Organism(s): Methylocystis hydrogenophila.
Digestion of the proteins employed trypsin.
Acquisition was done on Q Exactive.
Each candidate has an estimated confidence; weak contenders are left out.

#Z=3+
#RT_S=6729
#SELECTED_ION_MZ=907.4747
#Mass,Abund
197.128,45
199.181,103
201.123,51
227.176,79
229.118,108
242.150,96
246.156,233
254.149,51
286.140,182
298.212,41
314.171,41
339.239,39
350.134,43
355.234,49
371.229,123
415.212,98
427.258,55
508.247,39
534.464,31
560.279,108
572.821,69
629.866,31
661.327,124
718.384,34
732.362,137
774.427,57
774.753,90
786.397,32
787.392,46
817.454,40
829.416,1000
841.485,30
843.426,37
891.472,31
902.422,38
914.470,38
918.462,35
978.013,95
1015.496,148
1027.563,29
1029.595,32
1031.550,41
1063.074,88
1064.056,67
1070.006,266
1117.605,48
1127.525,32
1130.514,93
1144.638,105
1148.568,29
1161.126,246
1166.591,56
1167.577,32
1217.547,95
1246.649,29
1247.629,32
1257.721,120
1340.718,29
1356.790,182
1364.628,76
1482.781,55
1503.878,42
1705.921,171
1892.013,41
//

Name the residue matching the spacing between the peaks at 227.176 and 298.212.
The separation is 71.036, consistent with alanine (A) at residue mass 71.037.

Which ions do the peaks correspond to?
y2 +AR = 246.156, y6 = 560.279, y7 +T = 661.327, y8 +A = 732.362, y9 +P = 829.416, y9++ = 415.212, y10 +W = 1015.496, y10++ = 508.247, y11 +D = 1130.514, y12 +S = 1217.547, y13 +F = 1364.628, y24++ = 1247.629, b2 +LL = 227.176, b3 +A = 298.212, b4 +E = 427.258, b10 = 1029.595, b11 +D = 1144.638, b11++ = 572.821, b12 +L = 1257.721, b13 +V = 1356.790, b14 +F = 1503.878, b16 +SD = 1705.921, b17 +W = 1892.013, a2 = 199.181, int. PV = 197.128, int. DL-CO = 201.123, int. DL = 229.118, int. LAE = 314.171, int. FSD = 350.134

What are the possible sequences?
- LLAELPVHGVDLVFSDWPATGAADAR	0.99

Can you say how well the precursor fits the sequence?
Calculated m/z 907.4729 implies an error of +1.9 ppm.